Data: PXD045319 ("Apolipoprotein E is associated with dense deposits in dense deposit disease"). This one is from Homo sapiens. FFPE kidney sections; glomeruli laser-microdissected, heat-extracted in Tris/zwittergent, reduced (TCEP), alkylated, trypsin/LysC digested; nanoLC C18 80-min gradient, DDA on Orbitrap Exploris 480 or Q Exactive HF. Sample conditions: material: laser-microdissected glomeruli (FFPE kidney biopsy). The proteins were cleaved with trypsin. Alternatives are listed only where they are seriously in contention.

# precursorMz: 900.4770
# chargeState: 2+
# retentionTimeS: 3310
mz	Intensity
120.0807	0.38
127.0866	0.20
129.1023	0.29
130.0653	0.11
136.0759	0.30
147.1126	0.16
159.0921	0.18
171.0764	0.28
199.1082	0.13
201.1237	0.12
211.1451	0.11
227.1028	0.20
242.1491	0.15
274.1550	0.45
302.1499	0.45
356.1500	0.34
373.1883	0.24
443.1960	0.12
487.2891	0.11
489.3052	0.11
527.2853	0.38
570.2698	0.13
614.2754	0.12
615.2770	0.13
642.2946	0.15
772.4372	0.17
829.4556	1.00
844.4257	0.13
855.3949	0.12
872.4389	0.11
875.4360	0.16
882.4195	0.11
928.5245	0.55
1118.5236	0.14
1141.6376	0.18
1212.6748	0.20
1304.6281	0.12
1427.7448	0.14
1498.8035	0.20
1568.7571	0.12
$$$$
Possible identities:
* [Delta:H(2)C(2)]-QFASQANVVGPWIQTK, 80%
Measured neutral mass: 1798.939 Da
What each peak is:
  829.4556 y7
  928.5245 y8
  274.1550 a2
  302.1499 b2
  120.0807 imm. F
  129.1023 y1-H2O
  373.1883 b3
  127.0866 a1
  1498.8035 y14
  1212.6748 y11
  1141.6376 y10
  159.0921 imm. W
  772.4372 y6
  147.1126 y1
  642.2946 b6-NH3
  242.1491 internal IQ
  570.2698 b5-H2O
  855.3949 b8-NH3
  443.1960 b4-NH3
  489.3052 y4